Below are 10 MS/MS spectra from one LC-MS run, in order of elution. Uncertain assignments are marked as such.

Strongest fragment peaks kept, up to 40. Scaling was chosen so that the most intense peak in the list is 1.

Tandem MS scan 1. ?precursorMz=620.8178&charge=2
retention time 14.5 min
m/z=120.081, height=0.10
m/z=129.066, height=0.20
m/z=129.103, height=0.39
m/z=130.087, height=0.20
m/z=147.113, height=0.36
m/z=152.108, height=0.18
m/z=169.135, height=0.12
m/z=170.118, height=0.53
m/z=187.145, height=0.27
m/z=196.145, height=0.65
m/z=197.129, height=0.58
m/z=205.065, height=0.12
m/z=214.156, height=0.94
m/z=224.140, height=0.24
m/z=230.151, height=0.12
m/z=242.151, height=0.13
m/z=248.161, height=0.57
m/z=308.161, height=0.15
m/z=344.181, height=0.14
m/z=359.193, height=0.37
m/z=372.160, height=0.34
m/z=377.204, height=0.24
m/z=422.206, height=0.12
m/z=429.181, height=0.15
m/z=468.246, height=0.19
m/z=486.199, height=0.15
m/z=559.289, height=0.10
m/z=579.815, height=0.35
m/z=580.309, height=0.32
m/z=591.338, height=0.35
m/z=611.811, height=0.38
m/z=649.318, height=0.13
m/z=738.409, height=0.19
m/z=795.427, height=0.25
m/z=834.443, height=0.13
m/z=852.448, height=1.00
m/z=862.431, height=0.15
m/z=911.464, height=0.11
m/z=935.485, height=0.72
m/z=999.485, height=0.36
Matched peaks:
- 147.113: y1 +K
- 248.161: y2 +T
- 377.204: y3 +E
- 591.338: y4 +K(+86.04)
- 738.409: y5 +F
- 795.427: y6 +G
- 852.448: y7 +G
- 999.485: y8 +M(+15.99)
- 242.151: b2 +QI
- 129.103: y1-H2O
- 130.087: y1-NH3
- 230.151: y2-H2O
- 359.193: y3-H2O
- 834.443: y7-H2O
- 935.485: y8-CH4SO
- 224.140: b2-H2O
- 372.160: b3-NH3
- 429.181: b4-NH3
- 486.199: b5-NH3
- 214.156: a2
- 611.811: p-H2O^2
- 205.065: internal M(+15.99)G
- 344.181: internal K(+86.04)E
- 120.081: imm F
Leading candidate: QIM(+15.99)GGFK(+86.04)ETK (90%)
Bonds covered: 8 of 9

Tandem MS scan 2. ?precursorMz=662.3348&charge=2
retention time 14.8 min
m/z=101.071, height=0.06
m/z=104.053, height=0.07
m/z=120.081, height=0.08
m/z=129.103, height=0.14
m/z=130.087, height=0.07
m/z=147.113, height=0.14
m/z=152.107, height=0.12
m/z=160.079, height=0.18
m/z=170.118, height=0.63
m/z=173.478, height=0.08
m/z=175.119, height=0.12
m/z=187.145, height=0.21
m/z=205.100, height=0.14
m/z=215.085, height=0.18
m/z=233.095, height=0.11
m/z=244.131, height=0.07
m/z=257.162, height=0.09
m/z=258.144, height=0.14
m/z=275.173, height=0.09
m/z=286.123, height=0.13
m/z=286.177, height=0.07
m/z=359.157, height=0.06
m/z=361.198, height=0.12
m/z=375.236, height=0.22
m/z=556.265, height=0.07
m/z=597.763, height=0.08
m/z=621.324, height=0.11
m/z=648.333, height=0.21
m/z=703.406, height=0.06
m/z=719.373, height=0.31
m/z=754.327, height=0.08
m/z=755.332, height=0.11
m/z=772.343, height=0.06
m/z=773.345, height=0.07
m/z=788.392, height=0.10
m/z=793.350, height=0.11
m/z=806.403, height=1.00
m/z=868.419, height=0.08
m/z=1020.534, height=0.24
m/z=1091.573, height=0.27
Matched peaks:
- 175.119: y1 +R
- 375.236: y3 +LS
- 648.333: y6 +SAD
- 719.373: y7 +A
- 806.403: y8 +S
- 1020.534: y9 +K(+86.04)
- 1091.573: y10 +A
- 233.095: b2 +MT
- 788.392: y8-H2O
- 215.085: b2-H2O
- 286.123: b3-H2O
- 205.100: a2
- 286.177: internal AK(+86.04)
- 104.053: imm M
Leading candidate: MTAK(+86.04)SASADLSR (90%)
Bonds covered: 7 of 11

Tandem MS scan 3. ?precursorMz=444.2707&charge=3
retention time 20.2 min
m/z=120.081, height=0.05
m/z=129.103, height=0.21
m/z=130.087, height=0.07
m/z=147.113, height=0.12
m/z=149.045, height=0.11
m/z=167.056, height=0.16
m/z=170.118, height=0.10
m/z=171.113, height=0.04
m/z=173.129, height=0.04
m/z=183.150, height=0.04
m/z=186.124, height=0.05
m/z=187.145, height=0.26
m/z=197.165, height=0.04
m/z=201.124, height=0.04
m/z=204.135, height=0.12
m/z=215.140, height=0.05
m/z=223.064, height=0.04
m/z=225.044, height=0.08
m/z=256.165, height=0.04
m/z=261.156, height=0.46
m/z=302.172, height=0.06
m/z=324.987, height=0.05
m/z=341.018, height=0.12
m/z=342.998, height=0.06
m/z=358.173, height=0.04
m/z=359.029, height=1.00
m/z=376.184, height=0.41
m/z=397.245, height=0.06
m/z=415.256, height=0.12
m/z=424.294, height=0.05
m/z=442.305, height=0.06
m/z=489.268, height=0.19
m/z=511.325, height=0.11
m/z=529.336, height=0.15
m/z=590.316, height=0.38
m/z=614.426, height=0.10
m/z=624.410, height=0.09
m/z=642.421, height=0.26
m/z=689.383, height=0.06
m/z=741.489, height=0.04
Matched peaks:
- 147.113: y1 +K
- 204.135: y2 +G
- 261.156: y3 +G
- 376.184: y4 +D
- 489.268: y5 +L
- 590.316: y6 +T
- 689.383: y7 +V
- 442.305: b3 +KVK(+86.04)
- 529.336: b4 +S
- 642.421: b5 +L
- 741.489: b6 +V
- 129.103: y1-H2O
- 130.087: y1-NH3
- 186.124: y2-H2O
- 358.173: y4-H2O
- 424.294: b3-H2O
- 511.325: b4-H2O
- 256.165: b4-H2O^2
- 624.410: b5-H2O
- 614.426: a5
- 173.129: internal SL-CO
- 187.145: internal TL-CO
- 201.124: internal SL
- 215.140: internal TL
- 302.172: internal K(+86.04)S
- 397.245: internal K(+86.04)SL-H2O
- 415.256: internal K(+86.04)SL
Leading candidate: KVK(+86.04)SLVTLDGGK (60%); K(+86.04)VKSLVTLDGGK (30%)
Same sequence; the site is what is uncertain.

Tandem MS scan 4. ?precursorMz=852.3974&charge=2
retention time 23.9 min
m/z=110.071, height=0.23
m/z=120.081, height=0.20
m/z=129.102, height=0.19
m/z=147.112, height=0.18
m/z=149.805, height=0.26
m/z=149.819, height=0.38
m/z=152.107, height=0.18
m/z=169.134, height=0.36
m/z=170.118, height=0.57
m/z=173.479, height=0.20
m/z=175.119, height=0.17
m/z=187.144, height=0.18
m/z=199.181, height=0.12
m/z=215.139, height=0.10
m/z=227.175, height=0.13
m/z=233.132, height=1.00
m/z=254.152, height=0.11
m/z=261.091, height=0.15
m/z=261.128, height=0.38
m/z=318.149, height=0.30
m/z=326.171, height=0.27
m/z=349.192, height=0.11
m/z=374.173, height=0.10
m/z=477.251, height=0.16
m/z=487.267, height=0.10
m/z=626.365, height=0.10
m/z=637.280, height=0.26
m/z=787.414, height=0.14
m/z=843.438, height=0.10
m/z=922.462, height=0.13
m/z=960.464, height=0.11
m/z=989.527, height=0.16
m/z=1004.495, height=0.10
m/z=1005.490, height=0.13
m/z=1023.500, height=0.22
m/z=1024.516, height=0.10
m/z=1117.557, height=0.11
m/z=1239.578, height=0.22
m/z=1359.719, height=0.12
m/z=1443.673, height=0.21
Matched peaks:
- 147.112: y1 +K
- 349.192: y3 +AM
- 477.251: y4 +Q
- 637.280: y5 +C(+57.02)
- 922.462: y7 +AK(+86.04)
- 1023.500: y8 +T
- 1239.578: y10 +SE
- 1443.673: y12 +GF
- 261.128: b2 +M(+15.99)I
- 318.149: b3 +G
- 129.102: y1-H2O
- 1005.490: y8-H2O
- 254.152: b3-CH4SO
- 233.132: a2
- 120.081: imm F
Leading candidate: M(+15.99)IGFSETAK(+86.04)C(+57.02)QAMK (90%)
Bonds covered: 9 of 13

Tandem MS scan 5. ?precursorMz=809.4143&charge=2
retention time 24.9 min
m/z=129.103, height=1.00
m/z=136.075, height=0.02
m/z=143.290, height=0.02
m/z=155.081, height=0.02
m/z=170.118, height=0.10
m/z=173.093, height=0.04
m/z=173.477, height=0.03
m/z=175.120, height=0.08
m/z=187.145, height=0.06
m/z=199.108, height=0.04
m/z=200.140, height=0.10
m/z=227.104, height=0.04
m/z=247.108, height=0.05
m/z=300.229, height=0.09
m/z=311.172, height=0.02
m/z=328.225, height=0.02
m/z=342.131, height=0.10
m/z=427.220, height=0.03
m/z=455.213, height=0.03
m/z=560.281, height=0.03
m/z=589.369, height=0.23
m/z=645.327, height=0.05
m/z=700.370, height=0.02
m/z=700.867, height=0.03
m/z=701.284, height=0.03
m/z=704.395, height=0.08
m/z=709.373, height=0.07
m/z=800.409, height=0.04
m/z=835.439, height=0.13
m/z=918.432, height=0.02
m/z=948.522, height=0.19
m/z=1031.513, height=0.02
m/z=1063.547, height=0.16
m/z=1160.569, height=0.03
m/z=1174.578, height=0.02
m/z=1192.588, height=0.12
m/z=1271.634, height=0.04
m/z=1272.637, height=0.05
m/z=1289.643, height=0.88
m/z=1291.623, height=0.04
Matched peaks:
- 175.120: y1 +R
- 589.369: y4 +SK(+86.04)L
- 704.395: y5 +D
- 835.439: y6 +M
- 948.522: y7 +L
- 1063.547: y8 +D
- 1192.588: y9 +E
- 1289.643: y10 +P
- 645.327: y10^2
- 709.373: y11^2 +K
- 1174.578: y9-H2O
- 1271.634: y10-H2O
- 700.370: y11-H2O^2
- 311.172: b3-H2O
- 173.093: a2
- 800.409: p-H2O^2
- 199.108: internal PE-CO
- 200.140: internal AK
- 227.104: internal PE
- 300.229: internal K(+86.04)L-CO
- 328.225: internal K(+86.04)L
- 342.131: internal PED
- 455.213: internal PEDL
- 701.284: internal PEDLMD
- 700.867: y11-H2O^2+i
- 1272.637: y10-H2O+i
Leading candidate: EAKPEDLMDSK(+86.04)LR (85%)
Bonds covered: 9 of 12

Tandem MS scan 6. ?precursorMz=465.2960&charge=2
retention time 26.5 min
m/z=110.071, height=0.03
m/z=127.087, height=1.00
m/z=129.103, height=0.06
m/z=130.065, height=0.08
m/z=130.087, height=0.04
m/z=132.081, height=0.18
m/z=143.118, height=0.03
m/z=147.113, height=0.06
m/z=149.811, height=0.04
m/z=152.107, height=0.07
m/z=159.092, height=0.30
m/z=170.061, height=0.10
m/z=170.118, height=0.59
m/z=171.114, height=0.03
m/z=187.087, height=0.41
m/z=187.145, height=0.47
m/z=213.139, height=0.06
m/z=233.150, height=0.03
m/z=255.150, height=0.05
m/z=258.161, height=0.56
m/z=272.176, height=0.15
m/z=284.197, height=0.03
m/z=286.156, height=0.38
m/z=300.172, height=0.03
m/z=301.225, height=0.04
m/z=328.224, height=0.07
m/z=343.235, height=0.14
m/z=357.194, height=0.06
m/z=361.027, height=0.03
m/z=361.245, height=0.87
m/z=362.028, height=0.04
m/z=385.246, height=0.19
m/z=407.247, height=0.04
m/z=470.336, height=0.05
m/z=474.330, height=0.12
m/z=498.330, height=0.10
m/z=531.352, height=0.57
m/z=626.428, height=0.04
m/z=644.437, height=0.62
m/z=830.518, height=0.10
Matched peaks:
- 147.113: y1 +K
- 361.245: y2 +K(+86.04)
- 474.330: y3 +I
- 531.352: y4 +G
- 644.437: y5 +I
- 830.518: y6 +W
- 286.156: b2 +VW
- 129.103: y1-H2O
- 130.087: y1-NH3
- 343.235: y2-H2O
- 407.247: y6-NH3^2
- 258.161: a2
- 143.118: internal IG-CO
- 171.114: internal IG
- 272.176: internal WI-CO
- 284.197: internal IGI
- 300.172: internal WI
- 328.224: internal IK(+86.04)
- 357.194: internal WIG
- 385.246: internal GIK(+86.04)
- 498.330: internal IGIK(+86.04)
- 159.092: imm W
Leading candidate: VWIGIK(+86.04)K (90%)
Bonds covered: 6 of 6

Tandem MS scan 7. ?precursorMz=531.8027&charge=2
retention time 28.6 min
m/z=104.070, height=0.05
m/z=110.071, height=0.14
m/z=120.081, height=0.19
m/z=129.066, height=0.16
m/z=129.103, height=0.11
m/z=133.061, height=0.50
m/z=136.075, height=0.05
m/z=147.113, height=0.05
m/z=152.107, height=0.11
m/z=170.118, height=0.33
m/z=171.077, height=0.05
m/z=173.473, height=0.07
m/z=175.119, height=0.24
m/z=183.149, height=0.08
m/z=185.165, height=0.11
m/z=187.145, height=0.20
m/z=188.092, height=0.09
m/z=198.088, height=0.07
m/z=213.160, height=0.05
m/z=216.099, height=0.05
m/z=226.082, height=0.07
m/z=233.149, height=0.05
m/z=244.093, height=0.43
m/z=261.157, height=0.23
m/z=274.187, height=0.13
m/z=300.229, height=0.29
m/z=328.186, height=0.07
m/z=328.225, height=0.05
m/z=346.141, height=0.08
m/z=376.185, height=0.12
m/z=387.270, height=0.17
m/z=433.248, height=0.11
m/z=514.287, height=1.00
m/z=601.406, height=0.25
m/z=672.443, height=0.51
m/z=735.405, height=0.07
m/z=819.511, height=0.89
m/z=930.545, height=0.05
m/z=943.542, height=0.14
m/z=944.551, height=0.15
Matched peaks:
- 175.119: y1 +R
- 274.187: y2 +V
- 387.270: y3 +L
- 601.406: y4 +K(+86.04)
- 672.443: y5 +A
- 819.511: y6 +F
- 244.093: b2 +DQ
- 930.545: y7-NH3
- 226.082: b2-H2O
- 216.099: a2
- 433.248: internal FAK(+86.04)
- 120.081: imm F
Leading candidate: DQFAK(+86.04)LVR (90%)
Bonds covered: 6 of 7

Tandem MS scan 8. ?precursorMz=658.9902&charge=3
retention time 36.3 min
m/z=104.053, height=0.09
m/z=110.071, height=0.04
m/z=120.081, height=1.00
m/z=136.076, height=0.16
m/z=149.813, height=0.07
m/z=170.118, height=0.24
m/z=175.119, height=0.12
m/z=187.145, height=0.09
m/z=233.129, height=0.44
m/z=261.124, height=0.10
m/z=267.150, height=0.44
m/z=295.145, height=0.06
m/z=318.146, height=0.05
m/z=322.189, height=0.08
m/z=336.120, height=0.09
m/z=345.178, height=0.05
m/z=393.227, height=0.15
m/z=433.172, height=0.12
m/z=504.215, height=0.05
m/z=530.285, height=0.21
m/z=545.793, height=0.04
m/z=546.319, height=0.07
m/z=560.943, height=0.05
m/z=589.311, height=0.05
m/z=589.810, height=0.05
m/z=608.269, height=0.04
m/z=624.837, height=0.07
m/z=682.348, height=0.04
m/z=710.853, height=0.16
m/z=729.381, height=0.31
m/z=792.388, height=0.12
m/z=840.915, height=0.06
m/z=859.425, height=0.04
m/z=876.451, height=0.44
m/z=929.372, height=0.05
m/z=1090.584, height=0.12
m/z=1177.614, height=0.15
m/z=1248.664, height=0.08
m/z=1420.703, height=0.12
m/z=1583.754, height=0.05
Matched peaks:
- 175.119: y1 +R
- 322.189: y2 +F
- 393.227: y3 +A
- 530.285: y4 +H
- 729.381: y6 +AQ
- 876.451: y7 +F
- 1090.584: y8 +K(+86.04)
- 545.793: y8^2
- 1177.614: y9 +S
- 589.311: y9^2
- 1248.664: y10 +A
- 624.837: y10^2
- 682.348: y11^2 +D
- 1420.703: y12 +G
- 710.853: y12^2
- 1583.754: y13 +Y
- 792.388: y13^2
- 840.915: y14^2 +P
- 560.943: y14^3
- 295.145: b2 +FF
- 859.425: y7-NH3
- 267.150: a2
- 233.129: internal PY-CO
- 261.124: internal PY
- 318.146: internal PYG
- 336.120: internal YGD
- 433.172: internal PYGD
- 110.071: imm H
- 120.081: imm F
- 136.076: imm Y
- 589.810: y9^2+i
Leading candidate: FFPYGDASK(+86.04)FAQHAFR (90%)
Bonds covered: 13 of 15

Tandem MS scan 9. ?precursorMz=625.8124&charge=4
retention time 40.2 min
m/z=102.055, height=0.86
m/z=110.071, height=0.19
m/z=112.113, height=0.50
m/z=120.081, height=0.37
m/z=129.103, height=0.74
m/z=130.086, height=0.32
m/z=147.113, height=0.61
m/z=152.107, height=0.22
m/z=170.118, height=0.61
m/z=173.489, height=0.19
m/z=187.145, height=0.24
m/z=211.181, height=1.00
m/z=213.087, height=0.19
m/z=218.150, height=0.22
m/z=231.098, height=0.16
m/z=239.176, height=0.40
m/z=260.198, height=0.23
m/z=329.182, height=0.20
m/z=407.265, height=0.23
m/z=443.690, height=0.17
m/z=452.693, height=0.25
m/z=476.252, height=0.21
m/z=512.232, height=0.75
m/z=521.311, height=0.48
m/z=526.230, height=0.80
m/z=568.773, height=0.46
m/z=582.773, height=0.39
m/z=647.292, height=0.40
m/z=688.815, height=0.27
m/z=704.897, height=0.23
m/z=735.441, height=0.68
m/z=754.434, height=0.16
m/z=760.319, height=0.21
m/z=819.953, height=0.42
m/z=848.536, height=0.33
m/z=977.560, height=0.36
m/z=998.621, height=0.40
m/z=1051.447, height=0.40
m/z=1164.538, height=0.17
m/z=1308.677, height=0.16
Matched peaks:
- 147.113: y1 +K
- 260.198: y2 +L
- 407.265: y3 +F
- 521.311: y4 +N
- 735.441: y5 +K(+86.04)
- 848.536: y6 +L
- 977.560: y7 +E
- 760.319: b6
- 452.693: b8^2 +SG
- 1051.447: b9 +F
- 526.230: b9^2
- 1164.538: b10 +I
- 582.773: b10^2
- 647.292: b11^2 +E
- 129.103: y1-H2O
- 130.086: y1-NH3
- 443.690: b8-H2O^2
- 688.815: b12-H2O^2
- 213.087: internal ET-H2O
- 231.098: internal ET
- 329.182: internal K(+86.04)N
- 476.252: internal K(+86.04)NF
- 102.055: imm E
- 110.071: imm H
- 120.081: imm F
Leading candidate: KYDTDHSGFIETEELK(+86.04)NFLK (90%)
Bonds covered: 12 of 19

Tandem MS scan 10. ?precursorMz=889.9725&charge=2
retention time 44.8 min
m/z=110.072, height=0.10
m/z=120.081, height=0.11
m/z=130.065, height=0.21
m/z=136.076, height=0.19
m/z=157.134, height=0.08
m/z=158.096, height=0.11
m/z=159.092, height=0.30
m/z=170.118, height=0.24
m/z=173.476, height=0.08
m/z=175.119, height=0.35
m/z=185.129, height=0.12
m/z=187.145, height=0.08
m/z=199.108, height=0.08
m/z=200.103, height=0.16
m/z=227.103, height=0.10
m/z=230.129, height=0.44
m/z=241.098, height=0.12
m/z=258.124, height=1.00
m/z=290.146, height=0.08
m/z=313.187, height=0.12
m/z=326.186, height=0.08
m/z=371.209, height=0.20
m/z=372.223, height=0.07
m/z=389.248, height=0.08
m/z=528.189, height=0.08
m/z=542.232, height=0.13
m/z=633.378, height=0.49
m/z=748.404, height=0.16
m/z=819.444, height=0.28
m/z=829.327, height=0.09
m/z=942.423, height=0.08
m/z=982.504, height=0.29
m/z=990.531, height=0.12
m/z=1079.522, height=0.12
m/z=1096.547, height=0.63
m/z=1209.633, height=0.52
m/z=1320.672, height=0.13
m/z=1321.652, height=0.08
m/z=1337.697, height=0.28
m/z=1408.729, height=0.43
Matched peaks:
- 175.119: y1 +R
- 389.248: y2 +K(+86.04)
- 633.378: y4 +ML
- 748.404: y5 +D
- 819.444: y6 +A
- 982.504: y7 +Y
- 1096.547: y8 +N
- 1209.633: y9 +L
- 1337.697: y10 +Q
- 1408.729: y11 +A
- 258.124: b2 +WA
- 371.209: b3 +I
- 372.223: y2-NH3
- 1079.522: y8-NH3
- 1320.672: y10-NH3
- 230.129: a2
- 157.134: internal AI-CO
- 185.129: internal AI
- 200.103: internal AQ
- 313.187: internal IAQ
- 136.076: imm Y
- 159.092: imm W
Leading candidate: WAIAQLNYADMLK(+86.04)R (90%)
Bonds covered: 11 of 13

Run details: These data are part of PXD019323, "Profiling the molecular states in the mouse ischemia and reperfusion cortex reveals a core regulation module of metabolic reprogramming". Biological source: Mus musculus. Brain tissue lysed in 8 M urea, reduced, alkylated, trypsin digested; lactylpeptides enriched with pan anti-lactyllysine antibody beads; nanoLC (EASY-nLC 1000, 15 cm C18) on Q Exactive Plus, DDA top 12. The peptides result from digestion with trypsin. Instrument = Q Exactive Plus; fragmentation = HCD.